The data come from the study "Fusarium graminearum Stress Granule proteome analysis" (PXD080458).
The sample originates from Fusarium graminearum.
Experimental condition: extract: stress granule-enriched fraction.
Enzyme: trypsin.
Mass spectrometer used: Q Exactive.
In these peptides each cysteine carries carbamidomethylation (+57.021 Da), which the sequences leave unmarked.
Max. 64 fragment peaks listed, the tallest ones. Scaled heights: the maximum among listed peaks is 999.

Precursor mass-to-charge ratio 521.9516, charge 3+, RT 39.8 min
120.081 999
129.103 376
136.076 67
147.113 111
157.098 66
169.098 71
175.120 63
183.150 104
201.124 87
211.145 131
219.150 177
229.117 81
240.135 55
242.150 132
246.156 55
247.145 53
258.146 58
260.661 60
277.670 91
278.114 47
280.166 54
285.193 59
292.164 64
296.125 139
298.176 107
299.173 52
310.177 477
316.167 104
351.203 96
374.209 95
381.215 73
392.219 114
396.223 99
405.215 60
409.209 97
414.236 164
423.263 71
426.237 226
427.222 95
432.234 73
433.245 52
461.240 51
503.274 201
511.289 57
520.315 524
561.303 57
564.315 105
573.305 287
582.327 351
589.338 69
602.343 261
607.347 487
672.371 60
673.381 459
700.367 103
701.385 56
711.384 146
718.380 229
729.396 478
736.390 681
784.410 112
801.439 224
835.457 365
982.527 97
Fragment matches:
147.11 y_1 +K
310.18 y_2 +Y
423.26 y_3 +L
520.32 y_4 +P
260.66 y_4++
607.35 y_5 +S
736.39 y_6 +E
835.46 y_7 +V
982.53 y_8 +F
427.22 y_11+++ +EPA
157.10 b_2 +GV
285.19 b_3 +K
414.24 b_4 +E
511.29 b_5 +P
582.33 b_6 +A
729.40 b_7 +F
292.16 y_2-H2O
589.34 y_5-H2O
718.38 y_6-H2O
396.22 b_4-H2O
247.15 b_5-H2O++
564.32 b_6-H2O
711.38 b_7-H2O
700.37 b_13-H2O++
129.10 a_2
169.10 PA internal
183.15 PL-CO internal
201.12 VE-CO internal
211.15 PL internal
229.12 VE internal
240.14 KE-H2O internal
258.15 KE internal
280.17 SPL-H2O internal
298.18 SPL internal
316.17 PAF internal
374.21 PLY internal
426.24 KEPA internal
461.24 SPLY internal
120.08 imm F
136.08 imm Y
Proposed sequence: GVKEPAFVESPLYK (99%)
Modified residues: none; Elemental formula: C74H114N16O21; Precursor mass error: -0.9 ppm; Explained intensity: 72%; Bonds covered: 12 of 13; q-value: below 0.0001; From protein: Malate dehydrogenase (FUG_LOCUS477691, A0A2H3HBP4); Location: 264-277; Species: Gibberella zeae; Observed mass: 1562.833 Da; Stretches of unproven order: G1-V2
Likely co-fragmented peptide: AGLQAVAWAR (2+), giving y_1 175.12, b_3 242.15, y_2 246.16, y_3 432.23, y_4 503.27, y_5 602.34, y_6 673.38, y_7 801.44